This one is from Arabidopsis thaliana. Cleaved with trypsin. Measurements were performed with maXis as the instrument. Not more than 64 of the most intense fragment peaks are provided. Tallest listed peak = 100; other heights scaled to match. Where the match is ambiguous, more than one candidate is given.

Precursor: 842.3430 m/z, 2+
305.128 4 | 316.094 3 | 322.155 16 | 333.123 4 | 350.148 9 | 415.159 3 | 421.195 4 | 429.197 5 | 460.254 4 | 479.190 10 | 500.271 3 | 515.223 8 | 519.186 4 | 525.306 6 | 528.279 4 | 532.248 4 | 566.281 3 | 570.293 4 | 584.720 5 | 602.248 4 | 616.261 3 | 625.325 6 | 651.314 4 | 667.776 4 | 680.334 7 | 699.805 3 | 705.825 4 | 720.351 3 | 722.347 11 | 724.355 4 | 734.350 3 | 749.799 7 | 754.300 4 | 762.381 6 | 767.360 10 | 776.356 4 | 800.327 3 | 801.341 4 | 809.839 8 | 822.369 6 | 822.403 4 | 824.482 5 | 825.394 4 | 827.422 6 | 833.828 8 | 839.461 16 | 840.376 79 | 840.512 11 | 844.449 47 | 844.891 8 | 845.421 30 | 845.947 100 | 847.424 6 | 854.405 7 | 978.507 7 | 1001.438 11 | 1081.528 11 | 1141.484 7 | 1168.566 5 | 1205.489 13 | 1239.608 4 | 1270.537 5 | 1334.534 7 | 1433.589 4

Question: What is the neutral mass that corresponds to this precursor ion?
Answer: The calculation (m/z − 1.00728) × 2 returns 1682.671 Da.

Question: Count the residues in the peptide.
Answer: It has 14 residues.

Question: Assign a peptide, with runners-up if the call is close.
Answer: WYEGM(+15.99)M(+15.99)SSGYEGVR - near certain

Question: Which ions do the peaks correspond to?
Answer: 322.155 is a2 | 1205.489 is y11 | 1001.438 is y9 | 479.190 is b3 | 767.360 is y7 | 350.148 is b2 | 833.828 is precursor-NH3^2 | 680.334 is y6 | 854.405 is y8 | 1334.534 is y12 | 1270.537 is y12-CH4SO | 1433.589 is y13-CH4SO | 667.776 is y12^2 | 460.254 is y4

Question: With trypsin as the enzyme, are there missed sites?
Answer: The peptide contains none.

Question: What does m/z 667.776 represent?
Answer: Peak at m/z 667.776, assigned y12^2: the last 12 residues (EGMMSSGYEGVR), charge 2+.

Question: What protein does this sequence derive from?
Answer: Magnesium-chelatase subunit ChlH, chloroplastic (CHLH, Q9FNB0), residues 1277 to 1290.